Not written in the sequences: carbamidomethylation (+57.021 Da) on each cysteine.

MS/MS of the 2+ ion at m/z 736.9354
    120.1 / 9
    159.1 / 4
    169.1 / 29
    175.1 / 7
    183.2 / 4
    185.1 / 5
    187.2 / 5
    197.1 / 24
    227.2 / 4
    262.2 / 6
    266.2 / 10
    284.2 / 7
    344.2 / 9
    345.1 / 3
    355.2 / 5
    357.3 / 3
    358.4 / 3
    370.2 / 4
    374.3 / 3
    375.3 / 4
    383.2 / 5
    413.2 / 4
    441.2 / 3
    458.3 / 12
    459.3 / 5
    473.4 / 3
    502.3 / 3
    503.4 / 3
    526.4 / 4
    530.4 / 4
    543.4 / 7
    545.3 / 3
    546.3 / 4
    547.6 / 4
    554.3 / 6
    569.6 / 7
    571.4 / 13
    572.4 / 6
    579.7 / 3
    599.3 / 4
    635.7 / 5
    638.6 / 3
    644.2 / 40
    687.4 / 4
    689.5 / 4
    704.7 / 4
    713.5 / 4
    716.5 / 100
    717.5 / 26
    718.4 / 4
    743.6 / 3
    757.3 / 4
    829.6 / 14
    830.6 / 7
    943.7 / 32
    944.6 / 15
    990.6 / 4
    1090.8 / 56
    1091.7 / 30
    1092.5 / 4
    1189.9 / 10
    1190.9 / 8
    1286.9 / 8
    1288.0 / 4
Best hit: VSPVFNIPFVVVR
Reliability: secure
Competing matches: nothing close
Calculated mass: 1471.8551 Da
Matched intensity: 66%
Cleavages seen: 7 of 12
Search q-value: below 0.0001
Stretches of unproven order: V1-S2, P8-V12
Fragment ions: 120.1 F immonium, 169.1 b2-H2O, 175.1 y1, 187.2 b2, 266.2 b3-H2O, 284.2 b3, 383.2 b4, 502.3 a5, 530.4 b5, 644.2 y11(2+), 716.5 y6, 717.5 y6 isotope, 829.6 y7, 830.6 y7 isotope, 943.7 y8, 944.6 y8 isotope, 1090.8 y9, 1091.7 y9 isotope, 1189.9 y10, 1190.9 y10 isotope, 1286.9 y11, 1288.0 y11 isotope

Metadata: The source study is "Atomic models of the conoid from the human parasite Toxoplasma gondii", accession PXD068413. Species of origin: Toxoplasma gondii. Isolated conoid preparation run on 12% Bis-Tris SDS-PAGE, lanes cut into three sections and pooled, in-gel trypsin digestion; 2 h gradient on C18 CSH nanocolumn, Orbitrap Eclipse OT-IT-HCD. The proteins had been digested by trypsin. MS used: Orbitrap Eclipse. Fragment m/z values are accurate only to about 0.5.